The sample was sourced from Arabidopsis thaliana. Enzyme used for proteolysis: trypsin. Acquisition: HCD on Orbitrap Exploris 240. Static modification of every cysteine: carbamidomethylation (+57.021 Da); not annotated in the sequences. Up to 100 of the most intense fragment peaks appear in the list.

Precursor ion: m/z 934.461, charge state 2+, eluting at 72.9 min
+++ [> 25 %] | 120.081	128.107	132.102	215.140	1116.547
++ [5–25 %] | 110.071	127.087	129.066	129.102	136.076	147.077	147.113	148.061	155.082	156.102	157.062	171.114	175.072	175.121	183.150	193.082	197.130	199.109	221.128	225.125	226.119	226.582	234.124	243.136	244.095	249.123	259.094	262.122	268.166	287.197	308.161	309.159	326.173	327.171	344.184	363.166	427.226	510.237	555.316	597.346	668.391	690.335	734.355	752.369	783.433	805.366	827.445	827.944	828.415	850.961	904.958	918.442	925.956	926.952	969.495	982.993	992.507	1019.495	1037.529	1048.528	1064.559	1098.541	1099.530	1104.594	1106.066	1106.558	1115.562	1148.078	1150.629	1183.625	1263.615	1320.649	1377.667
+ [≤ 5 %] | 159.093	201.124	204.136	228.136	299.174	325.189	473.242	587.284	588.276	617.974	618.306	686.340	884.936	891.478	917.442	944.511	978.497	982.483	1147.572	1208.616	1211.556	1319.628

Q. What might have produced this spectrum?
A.
1) EITFNFPTIDKLDGQ[Deamidated]E 95%

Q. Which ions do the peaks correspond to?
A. [(120.081, "F immonium"), (148.061, "y1"), (215.140, "a2"), (225.125, "b2-H2O"), (243.136, "b2"), (259.094, "y2-H2O"), (326.173, "b3-H2O"), (344.184, "b3"), (363.166, "TFN internal"), (473.242, "b4-H2O"), (510.237, "TFNF internal"), (555.316, "PTIDK internal"), (587.284, "b5-H2O"), (588.276, "b5-NH3"), (690.335, "y6"), (734.355, "b6-H2O"), (752.369, "b6"), (805.366, "y7"), (918.442, "y8"), (925.956, "precursor-NH3^2+"), (1019.495, "y9"), (1098.541, "y10-H2O"), (1099.530, "y10-NH3"), (1116.547, "y10"), (1263.615, "y11"), (1377.667, "y12")]

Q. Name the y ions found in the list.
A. y1, y6, y7, y8, y9, y10, y11 and y12.